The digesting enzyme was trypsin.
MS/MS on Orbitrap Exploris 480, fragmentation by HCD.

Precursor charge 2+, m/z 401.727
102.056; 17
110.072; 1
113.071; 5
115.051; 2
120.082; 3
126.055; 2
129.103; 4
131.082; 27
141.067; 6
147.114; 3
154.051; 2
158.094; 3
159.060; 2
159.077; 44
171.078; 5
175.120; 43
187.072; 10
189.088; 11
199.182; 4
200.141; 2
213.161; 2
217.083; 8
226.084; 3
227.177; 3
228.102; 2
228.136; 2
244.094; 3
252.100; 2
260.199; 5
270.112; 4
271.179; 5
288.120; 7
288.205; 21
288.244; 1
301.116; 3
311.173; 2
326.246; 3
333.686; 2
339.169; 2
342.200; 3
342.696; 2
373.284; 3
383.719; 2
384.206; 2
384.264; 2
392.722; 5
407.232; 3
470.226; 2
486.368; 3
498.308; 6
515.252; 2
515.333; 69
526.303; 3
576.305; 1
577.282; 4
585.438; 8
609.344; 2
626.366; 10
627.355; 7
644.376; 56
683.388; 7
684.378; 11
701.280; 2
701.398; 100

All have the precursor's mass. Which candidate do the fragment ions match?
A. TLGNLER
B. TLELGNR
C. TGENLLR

C - TGENLLR. Per candidate, the matched b and y ions number 2 for A, 2 for B and 8 for C.

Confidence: near certain, 98%
Explained peaks:
mz,ion
701.398,y6
515.333,y4
644.376,y5
159.077,b2
175.120,y1
131.082,a2
288.205,y2
102.056,immonium E
626.366,y5-H2O
187.072,int(GE)
627.355,y5-NH3
683.388,y6-H2O
288.120,b3
141.067,b2-H2O
498.308,y4-NH3
271.179,y2-NH3
392.722,prec-H2O^2
270.112,b3-H2O
199.182,int(LL-CO)
158.094,y1-NH3
301.116,int(GEN)
227.177,int(LL)
244.094,int(EN)
342.200,y6-H2O^2
226.084,int(EN-H2O)
200.141,int(NL-CO)
384.264,y3-NH3
228.136,int(NL)
515.252,b5